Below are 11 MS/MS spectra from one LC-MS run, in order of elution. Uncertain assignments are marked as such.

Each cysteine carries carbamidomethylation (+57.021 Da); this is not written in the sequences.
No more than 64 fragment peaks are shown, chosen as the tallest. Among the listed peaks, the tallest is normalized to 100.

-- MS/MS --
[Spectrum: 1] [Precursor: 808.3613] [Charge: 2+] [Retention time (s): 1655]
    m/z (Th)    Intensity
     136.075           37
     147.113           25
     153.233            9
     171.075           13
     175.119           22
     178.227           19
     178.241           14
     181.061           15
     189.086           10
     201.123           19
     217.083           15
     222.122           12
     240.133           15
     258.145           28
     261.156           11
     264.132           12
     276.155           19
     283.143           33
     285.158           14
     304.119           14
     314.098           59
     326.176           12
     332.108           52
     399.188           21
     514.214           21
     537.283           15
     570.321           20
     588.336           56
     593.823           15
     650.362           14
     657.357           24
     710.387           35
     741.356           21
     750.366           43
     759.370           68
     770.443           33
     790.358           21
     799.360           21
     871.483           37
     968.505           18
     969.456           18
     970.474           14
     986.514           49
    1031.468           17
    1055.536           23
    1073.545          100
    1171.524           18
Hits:
- ESDLSDTLS(ph)PSKEK (very high)
Protein: Sarcolemmal membrane-associated protein (Slmap, Q3URD3) | Stretches of unproven order: E1-S2, S5-D6, T7-S9, P10-K12
Matched peaks: 147.11 -> y1 | 189.09 -> a2 | 201.12 -> int(LS) | 217.08 -> b2 | 258.15 -> y2-18 | 276.16 -> y2 | 314.10 -> b3-18 | 332.11 -> b3 | 514.21 -> b5-18 | 537.28 -> y10-98(2+) | 570.32 -> y5-18 | 588.34 -> y5 | 593.82 -> y11-98(2+) | 657.36 -> y6-98 | 759.37 -> parent-98(2+) | 770.44 -> y7-98 | 799.36 -> parent-18(2+) | 871.48 -> y8-98 | 969.46 -> y8 | 986.51 -> y9-98 | 1073.55 -> y10-98 | 1171.52 -> y10

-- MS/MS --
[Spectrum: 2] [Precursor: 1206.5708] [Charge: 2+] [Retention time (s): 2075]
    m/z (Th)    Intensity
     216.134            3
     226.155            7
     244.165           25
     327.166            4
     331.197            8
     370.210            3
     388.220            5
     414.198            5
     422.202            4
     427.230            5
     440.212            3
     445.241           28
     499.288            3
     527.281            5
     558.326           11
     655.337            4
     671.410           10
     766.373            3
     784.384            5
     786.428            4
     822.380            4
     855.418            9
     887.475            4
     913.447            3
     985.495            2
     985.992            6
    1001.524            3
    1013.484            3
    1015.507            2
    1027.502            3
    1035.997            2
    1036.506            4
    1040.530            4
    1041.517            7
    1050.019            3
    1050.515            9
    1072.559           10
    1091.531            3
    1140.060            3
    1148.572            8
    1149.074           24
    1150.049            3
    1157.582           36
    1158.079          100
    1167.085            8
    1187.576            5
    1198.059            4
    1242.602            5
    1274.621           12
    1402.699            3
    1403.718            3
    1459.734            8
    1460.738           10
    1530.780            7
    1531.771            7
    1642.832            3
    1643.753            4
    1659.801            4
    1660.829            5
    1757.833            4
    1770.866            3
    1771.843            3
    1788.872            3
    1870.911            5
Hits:
- SKES(ph)LQEAGKSDANTDLIGGSPK (very high)
Protein: Monocarboxylate transporter 1 (Slc16a1, P53986) | Stretches of unproven order: S1-K2, E3-Q6, P22-K23
Matched peaks: 216.13 -> b2 | 226.16 -> y2-18 | 244.17 -> y2 | 327.17 -> b3-18 | 331.20 -> y3 | 370.21 -> y4-18 | 388.22 -> y4 | 414.20 -> b4-98 | 427.23 -> y5-18 | 445.24 -> y5 | 527.28 -> b5-98 | 558.33 -> y6 | 655.34 -> b6-98 | 671.41 -> y7 | 784.38 -> b7-98 | 786.43 -> y8 | 822.38 -> b16-98(2+) | 855.42 -> b8-98 | 887.48 -> y9 | 985.50 -> y20-98(2+) | 1001.52 -> y10 | 1036.00 -> b21-98(2+) | 1036.51 -> b21-98(2+)+i | 1040.53 -> b10-98 | 1050.02 -> y21-98(2+) | 1072.56 -> y11 | 1157.58 -> parent-98(2+) | 1187.58 -> y12 | 1198.06 -> parent-17(2+) | 1242.60 -> b12-98 | 1274.62 -> y13 | 1402.70 -> y14 | 1459.73 -> y15 | 1460.74 -> y15+i | 1530.78 -> y16 | 1531.77 -> y16+i | 1643.75 -> b16-98 | 1659.80 -> y17 | 1770.87 -> y18-17

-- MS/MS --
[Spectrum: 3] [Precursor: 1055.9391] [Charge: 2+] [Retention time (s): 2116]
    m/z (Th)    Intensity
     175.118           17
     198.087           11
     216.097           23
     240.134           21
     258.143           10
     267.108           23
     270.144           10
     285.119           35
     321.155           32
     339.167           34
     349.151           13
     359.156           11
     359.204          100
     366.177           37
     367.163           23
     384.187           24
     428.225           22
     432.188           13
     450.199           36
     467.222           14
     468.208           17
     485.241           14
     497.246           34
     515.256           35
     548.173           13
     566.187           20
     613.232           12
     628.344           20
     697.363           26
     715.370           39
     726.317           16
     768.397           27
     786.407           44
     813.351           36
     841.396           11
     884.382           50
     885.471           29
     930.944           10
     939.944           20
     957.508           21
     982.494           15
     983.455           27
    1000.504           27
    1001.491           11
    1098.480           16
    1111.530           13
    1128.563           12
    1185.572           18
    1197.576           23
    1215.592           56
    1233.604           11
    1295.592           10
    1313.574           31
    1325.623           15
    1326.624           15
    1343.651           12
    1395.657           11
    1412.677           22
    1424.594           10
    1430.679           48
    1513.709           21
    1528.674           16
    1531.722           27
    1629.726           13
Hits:
- QSS(ph)VTSQSQDVASLSS(ph)PSR (high)
- QS(ph)SVTSQSQDVASLSS(ph)PSR (very low)
The fragments leave the site open.
Protein: Calcium-transporting ATPase (Atp2b2, S4R1C4) | Stretches of unproven order: Q1-S2, S3-V4, S6-Q7, S8-Q9, S15-S16, P17-S18
Matched peaks under the best match: 175.12 -> y1 | 198.09 -> b2-18 | 216.10 -> b2 | 240.13 -> int(VAS-18) | 258.14 -> int(VAS) | 285.12 -> b3-98 | 359.20 -> y3 | 384.19 -> b4-98 | 428.23 -> y4-98 | 485.24 -> b5-98 | 515.26 -> y5-98 | 566.19 -> b5-17 | 613.23 -> y5 | 628.34 -> y6-98 | 715.37 -> y7-98 | 726.32 -> y6 | 786.41 -> y8-98 | 813.35 -> y7 | 884.38 -> y8 | 885.47 -> y9-98 | 983.46 -> y9 | 1000.50 -> y10-98 | 1098.48 -> y10 | 1128.56 -> y11-98 | 1215.59 -> y12-98 | 1313.57 -> y12 | 1343.65 -> y13-98 | 1424.59 -> y13-17 | 1430.68 -> y14-98 | 1528.67 -> y14 | 1531.72 -> y15-98 | 1629.73 -> y15

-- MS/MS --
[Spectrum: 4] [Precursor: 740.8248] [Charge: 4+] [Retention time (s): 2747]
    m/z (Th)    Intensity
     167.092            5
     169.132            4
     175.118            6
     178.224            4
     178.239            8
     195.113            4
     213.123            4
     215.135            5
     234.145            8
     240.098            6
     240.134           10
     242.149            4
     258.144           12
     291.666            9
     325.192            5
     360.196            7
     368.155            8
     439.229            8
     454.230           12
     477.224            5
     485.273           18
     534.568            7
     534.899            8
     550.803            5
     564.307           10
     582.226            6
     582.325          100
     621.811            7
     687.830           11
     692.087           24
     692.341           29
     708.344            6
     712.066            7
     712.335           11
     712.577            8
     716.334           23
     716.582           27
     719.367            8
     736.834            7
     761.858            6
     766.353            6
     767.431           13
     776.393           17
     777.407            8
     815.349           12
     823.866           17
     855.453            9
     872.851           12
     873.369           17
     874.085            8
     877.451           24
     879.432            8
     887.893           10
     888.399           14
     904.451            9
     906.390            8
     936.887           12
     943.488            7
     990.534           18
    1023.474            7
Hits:
- KESLS(ph)ESRDLDGS(ph)YDQLTGHPPGPSK (very low)
- KESLSES(ph)RDLDGS(ph)YDQLTGHPPGPSK (very low)
- KES(ph)LSESRDLDGS(ph)YDQLTGHPPGPSK (very low)
- KESLS(ph)ESRDLDGSY(ph)DQLTGHPPGPSK (very low)
The fragments leave the site open.
Matched peaks under the best match: 195.11 -> int(PP) | 234.15 -> y2 | 240.13 -> b2-18 | 242.15 -> int(QL) | 258.14 -> b2 | 291.67 -> y6(2+) | 360.20 -> y7(2+) | 439.23 -> y9(2+) | 485.27 -> y5 | 550.80 -> y11-18(2+) | 564.31 -> y6-18 | 582.33 -> y6 | 716.33 -> parent-98(4+) | 716.58 -> parent-98(4+)+i | 815.35 -> b14-98(2+) | 872.85 -> b15-98(2+) | 877.45 -> y9 | 936.89 -> b16-98(2+) | 990.53 -> y10

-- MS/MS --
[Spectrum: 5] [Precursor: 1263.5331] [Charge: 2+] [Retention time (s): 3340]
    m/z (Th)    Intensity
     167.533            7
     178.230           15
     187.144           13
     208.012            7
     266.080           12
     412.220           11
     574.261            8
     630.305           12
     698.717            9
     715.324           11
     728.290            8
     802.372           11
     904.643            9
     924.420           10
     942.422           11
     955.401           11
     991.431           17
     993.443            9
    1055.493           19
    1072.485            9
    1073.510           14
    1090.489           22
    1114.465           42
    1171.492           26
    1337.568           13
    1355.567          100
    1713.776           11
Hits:
- TLS(ph)QSSESGTLPSGPPGHTMEVSC (very low)
- TLSQSS(ph)ESGTLPSGPPGHTMEVSC (very low)
- T(ph)LSQSSESGTLPSGPPGHTMEVSC (very low)
- TLSQS(ph)SESGTLPSGPPGHTMEVSC (very low)
The fragments leave the site open.
Matched peaks under the best match: 187.14 -> a2 | 266.08 -> y2 | 412.22 -> b4-98 | 715.32 -> b7-98 | 802.37 -> b8-98 | 942.42 -> b19-18(2+) | 1073.51 -> b11-98 | 1114.47 -> y10 | 1171.49 -> b11 | 1337.57 -> b13-18 | 1355.57 -> b13 | 1713.78 -> y17

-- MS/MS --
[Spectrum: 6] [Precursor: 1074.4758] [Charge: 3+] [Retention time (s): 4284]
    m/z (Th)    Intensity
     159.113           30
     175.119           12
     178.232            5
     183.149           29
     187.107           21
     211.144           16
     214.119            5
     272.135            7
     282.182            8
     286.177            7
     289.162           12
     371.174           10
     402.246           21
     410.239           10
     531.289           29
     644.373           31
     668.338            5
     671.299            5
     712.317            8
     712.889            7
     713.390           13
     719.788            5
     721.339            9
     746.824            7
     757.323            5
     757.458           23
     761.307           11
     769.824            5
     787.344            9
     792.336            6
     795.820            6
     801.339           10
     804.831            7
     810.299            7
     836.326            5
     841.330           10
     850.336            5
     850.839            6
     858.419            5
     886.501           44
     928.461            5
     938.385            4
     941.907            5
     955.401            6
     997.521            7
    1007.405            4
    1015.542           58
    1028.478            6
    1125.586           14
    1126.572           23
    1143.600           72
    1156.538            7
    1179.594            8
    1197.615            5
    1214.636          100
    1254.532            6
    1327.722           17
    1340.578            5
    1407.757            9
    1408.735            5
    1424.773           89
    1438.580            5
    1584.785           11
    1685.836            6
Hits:
- SVVNS(ph)PHHSTQS(ph)DTCPLAQEEILEINR (moderate)
- SVVNS(ph)PHHS(ph)TQSDTCPLAQEEILEINR (very low)
- SVVNSPHHS(ph)TQS(ph)DTCPLAQEEILEINR (very low)
The fragments leave the site open.
Protein: Voltage-gated potassium channel KCNC1 (Kcnc1, P15388)
Matched peaks under the best match: 159.11 -> a2 | 175.12 -> y1 | 183.15 -> int(PL-28) | 187.11 -> b2 | 211.14 -> int(PL) | 214.12 -> int(VN) | 272.14 -> y2-17 | 282.18 -> int(PLA) | 286.18 -> b3 | 289.16 -> y2 | 371.17 -> int(CPL) | 402.25 -> y3 | 410.24 -> int(PLAQ) | 531.29 -> y4 | 644.37 -> y5 | 712.89 -> y12(2+) | 719.79 -> b13-98(2+) | 757.46 -> y6 | 810.30 -> b14-18(2+) | 850.34 -> b15-98(2+) | 850.84 -> b15-98(2+)+i | 886.50 -> y7 | 938.39 -> b8 | 955.40 -> b17-98(2+) | 997.52 -> y8-18 | 1007.41 -> b9-18 | 1015.54 -> y8 | 1125.59 -> y9-18 | 1126.57 -> y9-17 | 1143.60 -> y9 | 1156.54 -> b11-98 | 1197.62 -> y10-17 | 1214.64 -> y10 | 1254.53 -> b11 | 1327.72 -> y11 | 1407.76 -> y12-17 | 1424.77 -> y12 | 1438.58 -> b13-98

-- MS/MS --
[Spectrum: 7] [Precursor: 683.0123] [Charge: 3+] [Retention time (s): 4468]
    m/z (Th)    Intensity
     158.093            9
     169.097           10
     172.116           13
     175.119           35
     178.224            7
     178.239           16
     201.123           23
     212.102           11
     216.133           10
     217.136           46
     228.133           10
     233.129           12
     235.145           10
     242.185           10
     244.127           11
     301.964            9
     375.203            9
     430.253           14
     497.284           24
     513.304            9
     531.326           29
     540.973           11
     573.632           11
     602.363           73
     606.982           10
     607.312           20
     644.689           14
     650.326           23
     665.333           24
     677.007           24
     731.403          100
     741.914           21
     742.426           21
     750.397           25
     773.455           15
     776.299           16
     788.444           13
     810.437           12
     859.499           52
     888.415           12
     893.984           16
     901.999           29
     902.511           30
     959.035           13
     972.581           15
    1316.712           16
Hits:
- EVTHS(ph)AAVEALKEAGSIVR (very high)
Stretches of unproven order: E1-A7, V8-A10, G15-V18
Matched peaks: 158.09 -> y1-17 | 175.12 -> y1 | 201.12 -> a2 | 242.19 -> int(LK) | 430.25 -> y8(2+) | 513.30 -> y10-18(2+) | 531.33 -> y5 | 602.36 -> y6 | 677.01 -> parent-18(3+) | 731.40 -> y7 | 741.91 -> y15-98(2+) | 776.30 -> b7 | 859.50 -> y8 | 972.58 -> y9

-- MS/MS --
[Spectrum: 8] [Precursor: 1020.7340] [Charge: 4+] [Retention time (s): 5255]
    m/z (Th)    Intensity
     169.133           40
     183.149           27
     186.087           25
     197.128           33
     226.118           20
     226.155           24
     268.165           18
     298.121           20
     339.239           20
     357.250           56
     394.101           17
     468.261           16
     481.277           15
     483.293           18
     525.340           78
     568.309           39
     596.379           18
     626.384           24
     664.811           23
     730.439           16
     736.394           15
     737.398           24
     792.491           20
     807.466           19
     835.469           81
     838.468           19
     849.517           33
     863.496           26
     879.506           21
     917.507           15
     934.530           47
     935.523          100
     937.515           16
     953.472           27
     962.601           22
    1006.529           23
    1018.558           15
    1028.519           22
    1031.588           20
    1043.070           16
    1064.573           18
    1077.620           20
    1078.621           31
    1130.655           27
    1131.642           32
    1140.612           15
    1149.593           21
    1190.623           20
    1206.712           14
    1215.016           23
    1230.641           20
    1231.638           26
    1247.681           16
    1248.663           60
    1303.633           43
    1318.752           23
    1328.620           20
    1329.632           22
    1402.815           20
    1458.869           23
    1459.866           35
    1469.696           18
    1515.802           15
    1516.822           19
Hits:
- IPQEPRPSPEGDPS(ph)PPPPPTPMSALVPDT(ph)PPDTPPALK (low)
- IPQEPRPSPEGDPSPPPPPT(ph)PMSALVPDT(ph)PPDTPPALK (very low)
The fragments leave the site open.
Matched peaks under the best match: 183.15 -> a2 | 394.10 -> int(PDT(ph)) | 468.26 -> y9(2+) | 525.34 -> y5 | 626.38 -> y6 | 664.81 -> y12(2+) | 838.47 -> y8 | 917.51 -> y9-18 | 935.52 -> y9 | 1018.56 -> y10-98 | 1028.52 -> b20-98(2+) | 1230.64 -> y12-98 | 1231.64 -> y12-98+i | 1303.63 -> b12 | 1328.62 -> y12 | 1329.63 -> y12+i | 1469.70 -> b14-98

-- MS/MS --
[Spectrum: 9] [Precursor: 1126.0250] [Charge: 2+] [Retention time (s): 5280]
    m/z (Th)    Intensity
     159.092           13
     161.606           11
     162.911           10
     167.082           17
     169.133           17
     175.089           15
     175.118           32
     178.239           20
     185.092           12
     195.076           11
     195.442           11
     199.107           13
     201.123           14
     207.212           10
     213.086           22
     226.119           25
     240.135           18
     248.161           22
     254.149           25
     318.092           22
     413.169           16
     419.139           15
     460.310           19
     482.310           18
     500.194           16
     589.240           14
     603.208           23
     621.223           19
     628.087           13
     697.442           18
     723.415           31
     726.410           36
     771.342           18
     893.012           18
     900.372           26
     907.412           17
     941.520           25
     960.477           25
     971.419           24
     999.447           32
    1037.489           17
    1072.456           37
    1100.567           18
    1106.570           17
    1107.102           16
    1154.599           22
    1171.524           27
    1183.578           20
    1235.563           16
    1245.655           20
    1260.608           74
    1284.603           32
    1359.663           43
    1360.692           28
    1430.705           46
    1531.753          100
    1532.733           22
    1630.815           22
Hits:
- AMSDDTVTAVCCTLHEVITK (high)
Protein: Catenin delta-2 (Ctnnd2, O35927) | Stretches of unproven order: A1-T6, C12-L14, H15-E16, V17-I18, T19-K20
Matched peaks: 175.09 -> a2 | 248.16 -> y2 | 318.09 -> int(SDD) | 419.14 -> int(SDDT) | 460.31 -> y4 | 603.21 -> b6-18 | 621.22 -> b6 | 726.41 -> y6 | 1100.57 -> y9 | 1260.61 -> y10 | 1359.66 -> y11 | 1430.71 -> y12 | 1531.75 -> y13 | 1630.82 -> y14

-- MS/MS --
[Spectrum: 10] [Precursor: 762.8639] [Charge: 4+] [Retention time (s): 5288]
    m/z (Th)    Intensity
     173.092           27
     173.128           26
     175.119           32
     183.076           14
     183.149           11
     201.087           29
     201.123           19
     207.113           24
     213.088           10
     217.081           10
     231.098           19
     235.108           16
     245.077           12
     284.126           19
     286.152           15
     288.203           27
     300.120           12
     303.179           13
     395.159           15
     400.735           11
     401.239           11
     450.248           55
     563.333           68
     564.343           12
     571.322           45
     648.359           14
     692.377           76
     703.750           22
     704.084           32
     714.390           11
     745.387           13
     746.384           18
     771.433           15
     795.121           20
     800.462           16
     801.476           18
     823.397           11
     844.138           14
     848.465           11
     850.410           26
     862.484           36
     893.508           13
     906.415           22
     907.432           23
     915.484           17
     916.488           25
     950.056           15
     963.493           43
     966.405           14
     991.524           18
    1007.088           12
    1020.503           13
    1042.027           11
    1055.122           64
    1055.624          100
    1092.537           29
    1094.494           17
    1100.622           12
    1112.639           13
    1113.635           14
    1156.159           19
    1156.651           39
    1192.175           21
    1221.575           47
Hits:
- SLSSS(ph)PQAQPPRPAELSDEEVAELFQR (low)
- SLS(ph)SSPQAQPPRPAELSDEEVAELFQR (very low)
- SLSS(ph)SPQAQPPRPAELSDEEVAELFQR (very low)
The fragments leave the site open.
Protein: GRIP1-associated protein 1 (Gripap1, Q8VD04)
Matched peaks under the best match: 173.13 -> a2 | 175.12 -> y1 | 201.12 -> b2 | 286.15 -> y2-17 | 303.18 -> y2 | 450.25 -> y3 | 563.33 -> y4 | 692.38 -> y5 | 746.38 -> y6-17 | 862.48 -> y7 | 907.43 -> b17(2+) | 966.41 -> b9 | 991.52 -> y8 | 1042.03 -> y18(2+)

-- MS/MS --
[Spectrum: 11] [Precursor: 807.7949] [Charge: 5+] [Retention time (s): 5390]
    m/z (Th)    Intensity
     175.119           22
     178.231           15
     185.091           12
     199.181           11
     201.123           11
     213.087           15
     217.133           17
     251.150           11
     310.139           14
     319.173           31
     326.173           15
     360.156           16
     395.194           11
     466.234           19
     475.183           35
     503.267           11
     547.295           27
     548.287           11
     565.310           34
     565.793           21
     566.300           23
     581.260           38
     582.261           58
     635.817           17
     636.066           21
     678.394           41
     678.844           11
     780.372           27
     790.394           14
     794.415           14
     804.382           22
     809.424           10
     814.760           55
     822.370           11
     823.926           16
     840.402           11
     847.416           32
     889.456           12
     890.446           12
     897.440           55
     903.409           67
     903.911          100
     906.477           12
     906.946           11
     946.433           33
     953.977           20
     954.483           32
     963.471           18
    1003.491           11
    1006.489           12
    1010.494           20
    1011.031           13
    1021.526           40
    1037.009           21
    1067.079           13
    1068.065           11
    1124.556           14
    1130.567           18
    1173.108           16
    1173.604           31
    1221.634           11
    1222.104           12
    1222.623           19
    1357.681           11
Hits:
- INHTVILDDPFDDPPDLLIPDRS(ph)PEPTKEQLDSGR (high)
Protein: Peptidyl-prolyl cis-trans isomerase-like 4 (Ppil4, Q9CXG3) | Stretches of unproven order: I1-T4, L7-D9, P10-D13, P15-I19, P20-D21, R22-S23, P24-E25, P26-K28, E29-D32, S33-G34
Matched peaks: 175.12 -> y1 | 310.14 -> int(DPP) | 319.17 -> y3 | 326.17 -> int(PDL) | 360.16 -> int(DPF) | 466.23 -> b4 | 475.18 -> int(DDPF) | 547.30 -> b5-18 | 548.29 -> b5-17 | 565.31 -> b5 | 565.79 -> y10(2+) | 566.30 -> y10(2+)+i | 678.39 -> b6 | 678.84 -> y12(2+) | 804.38 -> y7 | 840.40 -> y14(2+) | 847.42 -> y22(3+) | 897.44 -> y16-98(2+) | 946.43 -> y16(2+) | 953.98 -> y17-98(2+) | 954.48 -> y17-98(2+)+i | 1021.53 -> b9 | 1067.08 -> y19-98(2+) | 1130.57 -> y10 | 1173.11 -> y21-98(2+) | 1173.60 -> y21-98(2+)+i | 1221.63 -> y22-98(2+) | 1222.10 -> y21(2+)

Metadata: Sample organism: Mus musculus. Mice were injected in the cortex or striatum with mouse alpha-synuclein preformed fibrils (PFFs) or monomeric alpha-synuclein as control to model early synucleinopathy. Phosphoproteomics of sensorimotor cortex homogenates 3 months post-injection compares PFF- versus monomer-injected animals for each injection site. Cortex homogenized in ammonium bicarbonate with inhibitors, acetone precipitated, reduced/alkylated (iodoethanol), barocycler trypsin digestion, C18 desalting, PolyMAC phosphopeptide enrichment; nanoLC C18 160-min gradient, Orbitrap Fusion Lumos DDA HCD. Recorded for this sample: strain: C57; material: sensorimotor cortex homogenate; treatment: alpha-synuclein preformed fibrils; time: 3 months post-injection; extract: phosphopeptide enrichment (PolyMAC). Enzyme used for proteolysis: trypsin. MS/MS on Orbitrap Fusion Lumos, fragmentation by HCD.